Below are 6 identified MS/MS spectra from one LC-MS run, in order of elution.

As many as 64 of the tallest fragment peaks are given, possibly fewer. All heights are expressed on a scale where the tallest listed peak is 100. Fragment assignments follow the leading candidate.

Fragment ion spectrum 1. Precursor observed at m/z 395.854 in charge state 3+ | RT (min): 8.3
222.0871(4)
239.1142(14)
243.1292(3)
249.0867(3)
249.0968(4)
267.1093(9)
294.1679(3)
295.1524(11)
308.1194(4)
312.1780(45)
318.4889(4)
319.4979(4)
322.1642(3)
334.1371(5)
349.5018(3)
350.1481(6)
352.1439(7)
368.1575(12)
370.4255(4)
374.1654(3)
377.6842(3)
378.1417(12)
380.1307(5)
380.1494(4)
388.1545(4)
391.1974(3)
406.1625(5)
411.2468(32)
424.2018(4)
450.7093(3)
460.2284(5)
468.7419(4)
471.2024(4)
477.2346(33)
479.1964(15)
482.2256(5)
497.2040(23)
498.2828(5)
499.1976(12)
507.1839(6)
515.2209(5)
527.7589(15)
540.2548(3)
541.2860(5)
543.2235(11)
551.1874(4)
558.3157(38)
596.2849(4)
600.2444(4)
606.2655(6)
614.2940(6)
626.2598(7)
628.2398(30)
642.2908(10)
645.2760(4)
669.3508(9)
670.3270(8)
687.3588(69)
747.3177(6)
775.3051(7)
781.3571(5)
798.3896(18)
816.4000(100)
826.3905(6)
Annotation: 312.1780 y_2, 411.2468 y_3, 558.3157 y_4, 687.3588 y_5, 816.4000 y_6, 477.2346 y_7^2+, 318.4889 y_7^3+, 527.7589 y_8^2+, 499.1976 b_4, 628.2398 b_5, 775.3051 b_6, 388.1545 b_6^2+, 294.1679 y_2-H2O, 295.1524 y_2-NH3, 541.2860 y_4-NH3, 669.3508 y_5-H2O, 670.3270 y_5-NH3, 798.3896 y_6-H2O, 352.1439 b_3-H2O, 471.2024 a_4, 600.2444 a_5, 747.3177 a_6, 239.1142 TH internal, 249.0968 HE-H2O internal, 267.1093 HE internal, 350.1481 THE-H2O internal, 368.1575 THE internal, 406.1625 EEF internal, 543.2235 HEEF internal
Proposed peptides:
1) MTHEEFVHR [very high, 99%]
Matched intensity: 73%

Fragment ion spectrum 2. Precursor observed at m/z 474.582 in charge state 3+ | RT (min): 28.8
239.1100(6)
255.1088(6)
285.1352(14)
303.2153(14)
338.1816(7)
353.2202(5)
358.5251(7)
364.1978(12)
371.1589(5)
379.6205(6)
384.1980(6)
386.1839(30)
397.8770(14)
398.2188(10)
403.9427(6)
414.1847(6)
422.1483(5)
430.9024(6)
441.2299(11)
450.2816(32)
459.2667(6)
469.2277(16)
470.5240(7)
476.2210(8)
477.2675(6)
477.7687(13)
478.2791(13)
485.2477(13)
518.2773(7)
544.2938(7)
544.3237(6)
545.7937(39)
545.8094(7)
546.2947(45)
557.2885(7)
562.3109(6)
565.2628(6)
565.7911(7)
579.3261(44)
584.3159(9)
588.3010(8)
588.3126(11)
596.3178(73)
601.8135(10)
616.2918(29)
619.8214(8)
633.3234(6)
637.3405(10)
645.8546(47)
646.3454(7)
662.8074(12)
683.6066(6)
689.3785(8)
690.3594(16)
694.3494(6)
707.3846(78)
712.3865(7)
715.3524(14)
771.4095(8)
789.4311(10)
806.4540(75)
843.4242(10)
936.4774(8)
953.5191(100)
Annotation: 303.2153 y_2, 450.2816 y_3, 579.3261 y_4, 707.3846 y_5, 806.4540 y_6, 953.5191 y_7, 477.2675 y_7^2+, 545.7937 y_8^2+, 364.1978 y_8^3+, 596.3178 y_9^2+, 645.8546 y_10^2+, 430.9024 y_10^3+, 469.2277 b_4, 616.2918 b_5, 715.3524 b_6, 843.4242 b_7, 689.3785 y_5-H2O, 690.3594 y_5-NH3, 789.4311 y_6-NH3, 637.3405 y_10-NH3^2+, 441.2299 a_4, 588.3010 a_5, 285.1352 HF internal, 338.1816 VTH internal, 386.1839 THF internal, 485.2477 VTHF internal, 546.2947 y_8^2+ isotope
Proposed peptides:
1) MVTHFVQEFKR [very high, 99%]
Matched intensity: 73%

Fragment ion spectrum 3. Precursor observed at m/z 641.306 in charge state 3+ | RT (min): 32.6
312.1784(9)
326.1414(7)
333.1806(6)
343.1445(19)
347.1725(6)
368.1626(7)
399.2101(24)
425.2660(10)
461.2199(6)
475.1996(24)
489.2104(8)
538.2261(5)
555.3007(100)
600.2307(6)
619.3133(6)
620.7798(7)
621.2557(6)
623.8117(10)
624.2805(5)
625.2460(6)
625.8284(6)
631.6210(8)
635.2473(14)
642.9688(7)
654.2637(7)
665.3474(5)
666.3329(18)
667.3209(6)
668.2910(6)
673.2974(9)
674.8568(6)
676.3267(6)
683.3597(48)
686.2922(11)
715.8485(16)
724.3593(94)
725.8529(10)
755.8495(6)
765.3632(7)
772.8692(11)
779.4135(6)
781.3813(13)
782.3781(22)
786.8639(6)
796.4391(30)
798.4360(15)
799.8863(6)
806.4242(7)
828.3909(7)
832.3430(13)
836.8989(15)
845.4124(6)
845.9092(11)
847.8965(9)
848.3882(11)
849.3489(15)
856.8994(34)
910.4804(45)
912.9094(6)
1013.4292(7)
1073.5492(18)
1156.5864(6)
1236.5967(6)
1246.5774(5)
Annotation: 312.1784 y_2, 399.2101 y_3, 555.3007 y_5, 683.3597 y_6, 796.4391 y_7, 910.4804 y_8, 1073.5492 y_9, 724.3593 y_12^2+, 781.3813 y_13^2+, 845.4124 y_14^2+, 475.1996 b_4, 686.2922 b_6, 849.3489 b_7, 665.3474 y_6-H2O, 666.3329 y_6-NH3, 333.1806 y_6-H2O^2+, 779.4135 y_7-NH3, 667.3209 y_11-NH3^2+, 715.8485 y_12-NH3^2+, 772.8692 y_13-NH3^2+, 836.8989 y_14-NH3^2+, 343.1445 b_3-H2O, 668.2910 b_6-H2O, 489.2104 NPNY internal, 538.2261 PNYY internal, 845.9092 y_14^2+ isotope
Proposed peptides:
1) MTQNPNYYNLQGVSHR [very high, 99%]
Matched intensity: 63%

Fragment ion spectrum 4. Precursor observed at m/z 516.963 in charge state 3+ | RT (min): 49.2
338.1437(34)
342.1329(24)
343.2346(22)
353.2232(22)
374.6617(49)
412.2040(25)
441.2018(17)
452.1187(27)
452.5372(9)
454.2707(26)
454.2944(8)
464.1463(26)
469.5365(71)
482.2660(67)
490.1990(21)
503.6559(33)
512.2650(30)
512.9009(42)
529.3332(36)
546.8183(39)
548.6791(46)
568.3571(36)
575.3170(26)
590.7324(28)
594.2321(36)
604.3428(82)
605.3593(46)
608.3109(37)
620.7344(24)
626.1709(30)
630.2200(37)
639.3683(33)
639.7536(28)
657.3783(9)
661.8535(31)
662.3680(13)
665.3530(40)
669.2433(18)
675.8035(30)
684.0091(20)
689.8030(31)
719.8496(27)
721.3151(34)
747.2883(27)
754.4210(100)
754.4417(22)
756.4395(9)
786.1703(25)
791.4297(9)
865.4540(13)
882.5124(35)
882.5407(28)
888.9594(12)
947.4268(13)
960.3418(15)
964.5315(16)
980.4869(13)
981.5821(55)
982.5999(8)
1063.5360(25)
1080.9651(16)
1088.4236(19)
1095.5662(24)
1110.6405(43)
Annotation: 343.2346 y_3, 657.3783 y_5, 754.4210 y_6, 882.5124 y_7, 981.5821 y_8, 1110.6405 y_9, 604.3428 y_10^2+, 661.8535 y_11^2+, 454.2707 y_4-NH3, 546.8183 y_9-H2O^2+
Proposed peptides:
1) LIDPEVKPWQPVK [very high, 99%]
Matched intensity: 23%

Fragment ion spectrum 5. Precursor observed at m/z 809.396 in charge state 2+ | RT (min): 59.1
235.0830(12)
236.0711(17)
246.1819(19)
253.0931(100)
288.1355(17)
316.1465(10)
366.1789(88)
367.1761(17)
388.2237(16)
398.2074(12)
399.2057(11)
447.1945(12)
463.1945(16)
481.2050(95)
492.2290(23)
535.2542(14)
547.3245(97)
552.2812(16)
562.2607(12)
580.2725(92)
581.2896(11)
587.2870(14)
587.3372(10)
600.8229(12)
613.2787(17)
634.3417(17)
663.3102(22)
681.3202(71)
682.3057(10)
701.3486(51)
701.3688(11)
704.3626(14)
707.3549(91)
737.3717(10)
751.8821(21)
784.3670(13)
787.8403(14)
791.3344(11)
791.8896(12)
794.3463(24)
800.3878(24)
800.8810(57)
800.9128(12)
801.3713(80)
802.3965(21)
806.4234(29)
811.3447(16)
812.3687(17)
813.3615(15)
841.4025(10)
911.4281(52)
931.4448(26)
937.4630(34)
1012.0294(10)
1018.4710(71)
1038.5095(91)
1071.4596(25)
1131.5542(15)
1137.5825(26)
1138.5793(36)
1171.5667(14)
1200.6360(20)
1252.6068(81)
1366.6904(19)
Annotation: 246.1819 y_2, 547.3245 y_5, 707.3549 y_6, 806.4234 y_7, 937.4630 y_8, 1038.5095 y_9, 1137.5825 y_10, 1252.6068 y_11, 751.8821 y_13^2+, 253.0931 b_2, 366.1789 b_3, 481.2050 b_4, 580.2725 b_5, 681.3202 b_6, 812.3687 b_7, 911.4281 b_8, 1071.4596 b_9, 235.0830 b_2-H2O, 463.1945 b_4-H2O, 562.2607 b_5-H2O, 663.3102 b_6-H2O, 794.3463 b_7-H2O, 552.2812 a_5, 784.3670 a_7, 800.3878 parent-H2O^2+, 800.8810 parent-NH3^2+, 447.1945 DVTM internal, 1138.5793 y_10 isotope
Proposed peptides:
1) DHIDVTMVC[+57.0215]PGFVK [very high, 99%]
Matched intensity: 65%

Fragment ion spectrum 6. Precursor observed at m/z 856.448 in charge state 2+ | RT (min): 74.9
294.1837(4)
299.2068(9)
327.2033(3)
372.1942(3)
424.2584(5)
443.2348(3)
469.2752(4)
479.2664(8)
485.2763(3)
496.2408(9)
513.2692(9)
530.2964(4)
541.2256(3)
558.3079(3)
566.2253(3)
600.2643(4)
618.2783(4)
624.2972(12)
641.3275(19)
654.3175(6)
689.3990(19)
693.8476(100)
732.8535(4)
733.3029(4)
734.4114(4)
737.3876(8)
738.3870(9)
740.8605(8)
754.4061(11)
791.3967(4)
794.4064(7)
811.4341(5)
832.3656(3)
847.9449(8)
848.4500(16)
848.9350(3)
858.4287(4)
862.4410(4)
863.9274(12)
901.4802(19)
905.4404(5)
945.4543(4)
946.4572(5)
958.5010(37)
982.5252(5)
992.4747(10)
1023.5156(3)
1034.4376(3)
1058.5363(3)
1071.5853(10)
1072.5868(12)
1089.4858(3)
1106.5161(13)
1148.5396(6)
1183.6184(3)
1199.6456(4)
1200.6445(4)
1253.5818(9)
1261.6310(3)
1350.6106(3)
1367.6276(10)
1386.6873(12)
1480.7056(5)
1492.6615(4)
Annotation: 294.1837 y_2, 479.2664 y_4, 689.3990 y_6, 901.4802 y_8, 958.5010 y_9, 1071.5853 y_10, 1199.6456 y_11, 513.2692 b_5, 641.3275 b_6, 754.4061 b_7, 811.4341 b_8, 1023.5156 b_10, 791.3967 y_15-NH3^2+, 496.2408 b_5-NH3, 624.2972 b_6-NH3, 737.3876 b_7-NH3, 794.4064 b_8-NH3, 485.2763 a_5, 847.9449 parent-NH3^2+, 469.2752 NLQL internal, 848.4500 parent-NH3^2+ isotope, 1072.5868 y_10 isotope, 1200.6445 y_11 isotope
Proposed peptides:
1) LGDNLQLGPDPLGQFK [high, 90%]
Matched intensity: 43%

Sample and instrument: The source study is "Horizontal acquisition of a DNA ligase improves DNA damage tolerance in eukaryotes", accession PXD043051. Material from Adineta vaga was analysed. The sample: material: whole animal soluble protein extract. The enzyme used for digestion was trypsin. Instrument = timsTOF Pro.